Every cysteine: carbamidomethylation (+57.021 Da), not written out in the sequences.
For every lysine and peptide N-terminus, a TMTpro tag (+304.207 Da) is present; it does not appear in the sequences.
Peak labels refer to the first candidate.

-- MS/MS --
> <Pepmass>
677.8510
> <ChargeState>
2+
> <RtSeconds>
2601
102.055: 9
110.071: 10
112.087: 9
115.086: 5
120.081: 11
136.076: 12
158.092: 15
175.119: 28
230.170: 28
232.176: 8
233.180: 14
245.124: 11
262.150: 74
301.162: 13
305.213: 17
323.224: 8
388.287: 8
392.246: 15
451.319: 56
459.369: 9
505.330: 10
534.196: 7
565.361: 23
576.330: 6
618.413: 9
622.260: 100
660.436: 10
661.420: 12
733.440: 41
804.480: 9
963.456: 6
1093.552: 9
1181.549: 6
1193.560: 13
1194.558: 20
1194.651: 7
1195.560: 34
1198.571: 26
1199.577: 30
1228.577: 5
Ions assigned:
175.119 → y1 +R
262.150 → y2 +S
622.260 → y5 +ACE
963.456 → y8 +LLD
392.246 → b1 +S
505.330 → b2 +L
618.413 → b3 +L
733.440 → b4 +D
804.480 → b5 +A
1093.552 → b7 +CE
158.092 → y1-NH3
245.124 → y2-NH3
534.196 → y4-NH3
102.055 → imm. E
112.087 → imm. R-NH3
305.213 → intact tag
Plausible peptides:
1) SLLDACESR: very high
Modified residues: only the fixed ones
Monoisotopic mass: 1353.6883 Da
Mass error: -0.6 ppm
From protein: Spectrin beta chain, non-erythrocytic 1 (SPTBN1, Q01082)
Location: 1895-1903
Order not fixed by the main ion series: C6-E7

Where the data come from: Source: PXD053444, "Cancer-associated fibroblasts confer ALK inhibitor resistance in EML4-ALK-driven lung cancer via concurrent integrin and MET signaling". The sample derives from Homo sapiens. Experimental condition: run type: fraction series; extract: whole proteome (no phospho-enrichment); tmt channels: vehicle (DMSO) or ALK inhibitor (AL1), monoculture or coculture with fibroblasts, 4 replicates each; fraction: 11. Digestion protease: trypsin. MS2 spectra: HCD, acquired on Q Exactive.